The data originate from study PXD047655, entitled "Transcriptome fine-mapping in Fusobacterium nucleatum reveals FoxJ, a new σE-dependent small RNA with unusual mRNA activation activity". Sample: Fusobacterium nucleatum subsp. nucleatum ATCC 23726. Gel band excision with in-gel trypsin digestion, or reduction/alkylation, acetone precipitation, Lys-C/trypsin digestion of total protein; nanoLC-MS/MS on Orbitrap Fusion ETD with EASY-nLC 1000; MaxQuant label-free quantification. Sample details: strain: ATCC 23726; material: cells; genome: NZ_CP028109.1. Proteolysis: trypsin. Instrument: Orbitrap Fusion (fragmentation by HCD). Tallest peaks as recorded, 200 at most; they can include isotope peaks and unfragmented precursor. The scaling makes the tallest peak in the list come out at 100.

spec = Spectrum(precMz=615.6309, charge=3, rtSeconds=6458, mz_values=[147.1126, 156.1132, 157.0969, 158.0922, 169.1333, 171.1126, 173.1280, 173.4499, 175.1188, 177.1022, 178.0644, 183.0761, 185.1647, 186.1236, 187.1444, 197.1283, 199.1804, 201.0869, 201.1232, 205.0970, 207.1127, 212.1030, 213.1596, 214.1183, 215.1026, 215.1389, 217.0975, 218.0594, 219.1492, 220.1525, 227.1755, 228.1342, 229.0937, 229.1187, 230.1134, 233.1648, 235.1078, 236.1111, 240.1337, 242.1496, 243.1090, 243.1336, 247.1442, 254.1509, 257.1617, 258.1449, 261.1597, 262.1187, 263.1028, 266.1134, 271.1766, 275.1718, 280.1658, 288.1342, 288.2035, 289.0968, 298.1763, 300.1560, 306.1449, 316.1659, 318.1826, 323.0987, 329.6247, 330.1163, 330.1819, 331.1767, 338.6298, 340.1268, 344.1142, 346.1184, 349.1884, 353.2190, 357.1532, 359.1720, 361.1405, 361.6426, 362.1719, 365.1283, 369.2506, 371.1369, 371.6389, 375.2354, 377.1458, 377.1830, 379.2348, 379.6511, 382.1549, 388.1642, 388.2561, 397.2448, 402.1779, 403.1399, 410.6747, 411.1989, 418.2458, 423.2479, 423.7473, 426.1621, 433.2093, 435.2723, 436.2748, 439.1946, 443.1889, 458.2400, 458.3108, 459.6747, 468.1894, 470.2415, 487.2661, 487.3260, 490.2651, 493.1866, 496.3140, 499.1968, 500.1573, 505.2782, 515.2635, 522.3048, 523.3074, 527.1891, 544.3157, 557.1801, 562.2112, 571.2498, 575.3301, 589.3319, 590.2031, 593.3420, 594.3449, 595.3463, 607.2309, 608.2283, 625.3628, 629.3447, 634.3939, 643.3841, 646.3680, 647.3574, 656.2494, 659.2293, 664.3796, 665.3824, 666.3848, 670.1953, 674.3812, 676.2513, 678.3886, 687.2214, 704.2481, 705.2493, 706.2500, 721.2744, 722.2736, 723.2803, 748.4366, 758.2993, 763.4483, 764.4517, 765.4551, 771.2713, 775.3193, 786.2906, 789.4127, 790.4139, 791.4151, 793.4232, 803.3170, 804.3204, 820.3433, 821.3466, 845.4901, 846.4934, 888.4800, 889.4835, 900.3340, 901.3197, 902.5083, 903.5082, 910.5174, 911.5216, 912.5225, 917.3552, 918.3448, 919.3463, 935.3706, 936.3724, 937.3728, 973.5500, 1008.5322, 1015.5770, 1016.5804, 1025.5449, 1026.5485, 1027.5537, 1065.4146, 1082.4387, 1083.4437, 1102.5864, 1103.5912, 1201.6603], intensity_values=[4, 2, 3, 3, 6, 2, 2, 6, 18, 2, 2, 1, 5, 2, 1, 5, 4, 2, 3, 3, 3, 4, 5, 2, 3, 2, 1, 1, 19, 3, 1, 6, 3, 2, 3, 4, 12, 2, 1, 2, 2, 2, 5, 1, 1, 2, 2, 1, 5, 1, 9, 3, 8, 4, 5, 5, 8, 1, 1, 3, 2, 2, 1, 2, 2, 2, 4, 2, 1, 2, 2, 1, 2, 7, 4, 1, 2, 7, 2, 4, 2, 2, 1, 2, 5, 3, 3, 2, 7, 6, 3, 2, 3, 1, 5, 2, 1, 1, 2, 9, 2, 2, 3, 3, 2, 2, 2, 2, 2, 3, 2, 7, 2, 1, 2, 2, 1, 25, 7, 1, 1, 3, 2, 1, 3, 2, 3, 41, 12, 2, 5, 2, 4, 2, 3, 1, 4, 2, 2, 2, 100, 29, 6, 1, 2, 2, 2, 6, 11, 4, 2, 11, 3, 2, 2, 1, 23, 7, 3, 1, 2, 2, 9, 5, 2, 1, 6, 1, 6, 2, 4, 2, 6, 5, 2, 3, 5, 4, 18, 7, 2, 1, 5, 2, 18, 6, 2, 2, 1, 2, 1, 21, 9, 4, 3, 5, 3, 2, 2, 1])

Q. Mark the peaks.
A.
y1	175.1188
y2	288.2035
y3	435.2723
y4	522.3048
y5	593.3420
y6	664.3796
y7	763.4483
y8	910.5174
y9	1025.5449
b2	205.0970
b3	365.1283
b4	493.1866
b5	607.2309
b6	721.2744
b7	820.3433
b8	935.3706
b9	1082.4387
y1-NH3	158.0922
y2-NH3	271.1766
y3-NH3	418.2458
y4-NH3	505.2782
y5-H2O	575.3301
y6-H2O	646.3680
y6-NH3	647.3574
b5-NH3	590.2031
b6-NH3	704.2481
b7-NH3	803.3170
b8-H2O	917.3552
b8-NH3	918.3448
b9-NH3	1065.4146
a2	177.1022
int(VA)	171.1126
int(NV-CO)	186.1236
int(SF-CO)	207.1127
int(AAS-H2O)	212.1030
int(NV)	214.1183
int(VD)	215.1026
int(SF-H2O)	217.0975
int(GC[Carbamidomethyl])	218.0594
int(FV-CO)	219.1492
int(NN)	229.0937
int(AAS)	230.1134
int(FI-CO)	233.1648
int(SF)	235.1078
int(VAA)	242.1496
int(QN)	243.1090
int(FV)	247.1442
int(FI)	261.1597
int(DF)	263.1028
int(ASF-H2O)	288.1342
int(C[Carbamidomethyl]Q)	289.0968
int(ASF)	306.1449
int(FVA)	318.1826
int(GC[Carbamidomethyl]Q)	346.1184
int(QNN)	357.1532
int(VDF)	362.1719
int(AASF)	377.1830
int(C[Carbamidomethyl]QN)	403.1399
int(DFVA)	433.2093
int(NNVD)	443.1889
int(FV-CO) iso1	220.1525
int(SF) iso1	236.1111
y3 iso1	436.2748
y4 iso1	523.3074
y5 iso1	594.3449
y5 iso2	595.3463
y6 iso1	665.3824
y6 iso2	666.3848
b6-NH3 iso1	705.2493
b6-NH3 iso2	706.2500
b6 iso1	722.2736
b6 iso2	723.2803
y7 iso1	764.4517
y7 iso2	765.4551
b7-NH3 iso1	804.3204
b7 iso1	821.3466
y8 iso1	911.5216
y8 iso2	912.5225
b8-NH3 iso1	919.3463
b8 iso1	936.3724
b8 iso2	937.3728
y9 iso1	1026.5485
y9 iso2	1027.5537
b9 iso1	1083.4437

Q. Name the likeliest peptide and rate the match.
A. FGC[Carbamidomethyl]QNNVDFVAASFIR [99%]

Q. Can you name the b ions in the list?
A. b2, b3, b4, b5, b6, b7, b8 and b9.